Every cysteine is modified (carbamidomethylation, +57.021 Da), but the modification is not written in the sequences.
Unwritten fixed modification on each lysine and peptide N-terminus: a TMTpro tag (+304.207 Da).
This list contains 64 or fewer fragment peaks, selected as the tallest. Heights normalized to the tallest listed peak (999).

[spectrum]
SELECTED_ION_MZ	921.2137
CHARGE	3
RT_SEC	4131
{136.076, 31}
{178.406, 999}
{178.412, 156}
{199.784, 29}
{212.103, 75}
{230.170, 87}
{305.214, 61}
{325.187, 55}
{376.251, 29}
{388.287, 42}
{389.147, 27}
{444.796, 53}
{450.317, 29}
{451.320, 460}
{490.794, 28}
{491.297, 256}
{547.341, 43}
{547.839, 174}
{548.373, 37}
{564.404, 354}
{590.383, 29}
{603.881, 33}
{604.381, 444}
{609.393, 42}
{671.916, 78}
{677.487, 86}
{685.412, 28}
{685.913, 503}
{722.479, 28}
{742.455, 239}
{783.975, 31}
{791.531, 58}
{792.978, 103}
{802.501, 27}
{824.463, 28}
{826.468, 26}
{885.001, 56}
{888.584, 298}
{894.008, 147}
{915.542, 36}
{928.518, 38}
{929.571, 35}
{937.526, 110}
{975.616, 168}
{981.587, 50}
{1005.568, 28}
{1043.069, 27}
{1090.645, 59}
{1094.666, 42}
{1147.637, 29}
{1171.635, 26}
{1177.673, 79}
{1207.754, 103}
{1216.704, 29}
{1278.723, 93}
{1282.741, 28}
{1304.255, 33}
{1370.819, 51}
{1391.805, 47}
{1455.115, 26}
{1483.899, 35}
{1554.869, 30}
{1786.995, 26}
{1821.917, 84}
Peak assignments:
451.320: y1 +K
564.404: y2 +L
677.487: y3 +I
791.531: y4 +N
888.584: y5 +P
444.796: y5^2+
975.616: y6 +S
1090.645: y7 +D
1177.673: y8 +S
1278.723: y9 +T
1391.805: y10 +L
1554.869: y11 +Y
981.587: b3 +KED
491.297: b3^2+
1094.666: b4 +L
547.839: b4^2+
1207.754: b5 +I
604.381: b5^2+
1370.819: b6 +Y
685.913: b6^2+
1483.899: b7 +L
742.455: b7^2+
792.978: b8^2+ +T
1786.995: b10 +SD
894.008: b10^2+
937.526: b11^2+ +S
1043.069: b13^2+ +PN
783.975: b8-18^2+
885.001: b10-18^2+
928.518: b11-18^2+
1147.637: b15-17^2+
915.542: prec-17^3+
212.103: internal PN
325.187: internal PNI
136.076: Y immonium
305.214: intact tag
Likeliest peptide: KEDLIYLTSDSPNILK (secure)
Mods: only the fixed ones; Chemical formula: C107[13C]21H212N22[15N]6O37; Theoretical neutral mass: 2760.6095 Da; Error: +3.5 ppm; Bonds covered: 13 of 15; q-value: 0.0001; Source protein: tRNA methyltransferase 10 homolog A (TRMT10A, Q8TBZ6); Position in protein: 180-195; Neutral mass: 2760.619 Da

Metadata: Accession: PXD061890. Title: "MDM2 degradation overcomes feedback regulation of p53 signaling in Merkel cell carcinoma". The analysed material came from Homo sapiens. Digestion was done with trypsin. The measurements used Orbitrap Fusion Lumos as the mass spectrometer and HCD for fragmentation.